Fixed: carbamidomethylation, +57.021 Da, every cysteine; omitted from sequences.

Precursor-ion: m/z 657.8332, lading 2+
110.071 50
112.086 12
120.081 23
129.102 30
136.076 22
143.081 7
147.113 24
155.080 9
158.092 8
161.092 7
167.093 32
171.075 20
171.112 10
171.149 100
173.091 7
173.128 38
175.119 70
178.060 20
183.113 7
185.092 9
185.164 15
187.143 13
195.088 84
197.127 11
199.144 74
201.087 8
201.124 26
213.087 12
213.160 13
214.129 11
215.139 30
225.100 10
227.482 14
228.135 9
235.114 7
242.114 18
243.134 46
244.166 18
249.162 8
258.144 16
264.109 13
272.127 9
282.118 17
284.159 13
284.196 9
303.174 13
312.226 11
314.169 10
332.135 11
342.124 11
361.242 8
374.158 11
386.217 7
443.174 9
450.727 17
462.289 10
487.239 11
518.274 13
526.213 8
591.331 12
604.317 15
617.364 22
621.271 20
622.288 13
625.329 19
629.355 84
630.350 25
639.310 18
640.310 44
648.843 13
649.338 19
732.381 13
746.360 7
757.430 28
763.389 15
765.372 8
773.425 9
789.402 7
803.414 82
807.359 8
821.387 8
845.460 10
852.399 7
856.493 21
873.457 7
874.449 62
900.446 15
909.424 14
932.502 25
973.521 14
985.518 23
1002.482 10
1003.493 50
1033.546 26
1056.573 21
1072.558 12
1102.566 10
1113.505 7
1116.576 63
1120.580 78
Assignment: GHSTSIDSLLER, probability 99%
Modified residues: none; Error: -4.3 ppm; Bonds covered: 7 of 11; Source protein: Nesprin-2 (SYNE2, F1MF78); Residues: 1114-1125; Precursor neutral mass: 1313.652 Da; Stretches of unproven order: G1-H2, S8-E11
Ions assigned:
- y1, 175.119
- y5, 617.364
- y6, 732.381
- y7, 845.460
- y8, 932.502
- y9, 1033.546
- y10, 1120.580
- b2, 195.088
- b3, 282.118
- y1-NH3, 158.092
- y10-H2O, 1102.566
- b3-H2O, 264.109
- a2, 167.093
- immonium H, 110.071
- immonium R-NH3, 112.086

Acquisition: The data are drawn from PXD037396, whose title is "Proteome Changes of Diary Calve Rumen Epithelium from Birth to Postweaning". Sample species: Bos taurus. Rumen epithelium ground in liquid nitrogen, lysed in urea buffer, reduced, alkylated, acetone precipitated, trypsin digested and C18 desalted. Label-free nanoLC-MS/MS on a C18 column with a Q Exactive HF, data-dependent top-40 HCD. Proteins were cut into peptides with trypsin. The mass spectrometer used was Q Exactive HF, with HCD as the fragmentation method.